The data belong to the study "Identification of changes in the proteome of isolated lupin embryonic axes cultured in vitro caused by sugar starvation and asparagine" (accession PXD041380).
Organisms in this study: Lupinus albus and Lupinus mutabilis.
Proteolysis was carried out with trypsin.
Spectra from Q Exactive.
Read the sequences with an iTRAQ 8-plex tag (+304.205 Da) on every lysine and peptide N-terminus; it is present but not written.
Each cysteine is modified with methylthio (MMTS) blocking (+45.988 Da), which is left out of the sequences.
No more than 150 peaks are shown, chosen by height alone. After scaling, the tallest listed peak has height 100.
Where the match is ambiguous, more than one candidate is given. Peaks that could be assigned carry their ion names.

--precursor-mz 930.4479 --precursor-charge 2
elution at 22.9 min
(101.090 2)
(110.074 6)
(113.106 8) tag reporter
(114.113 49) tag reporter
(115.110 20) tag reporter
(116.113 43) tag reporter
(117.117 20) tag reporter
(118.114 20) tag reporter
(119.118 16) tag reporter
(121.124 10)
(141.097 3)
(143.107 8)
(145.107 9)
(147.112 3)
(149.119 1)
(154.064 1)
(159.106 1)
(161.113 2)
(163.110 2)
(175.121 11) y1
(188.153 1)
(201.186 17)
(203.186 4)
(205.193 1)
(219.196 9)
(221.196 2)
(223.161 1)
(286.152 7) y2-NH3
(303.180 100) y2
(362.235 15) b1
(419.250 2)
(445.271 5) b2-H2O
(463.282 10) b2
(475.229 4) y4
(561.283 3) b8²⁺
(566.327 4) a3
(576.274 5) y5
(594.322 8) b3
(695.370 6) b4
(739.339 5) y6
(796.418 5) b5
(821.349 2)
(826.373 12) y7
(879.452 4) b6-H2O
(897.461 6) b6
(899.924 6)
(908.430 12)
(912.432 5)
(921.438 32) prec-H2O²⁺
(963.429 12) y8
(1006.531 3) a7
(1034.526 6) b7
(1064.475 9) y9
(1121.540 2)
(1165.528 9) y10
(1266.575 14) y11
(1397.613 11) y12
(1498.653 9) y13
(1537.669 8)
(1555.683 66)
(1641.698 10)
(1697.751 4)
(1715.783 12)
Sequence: GTMTTTHSYTGDQR
Reliability: 99%
Monoisotopic mass: 1858.8786 Da
Mass error: +1.4 ppm
Share of listed intensity explained: 69%
Bond coverage: 12 of 13
Observed mass: 1858.881 Da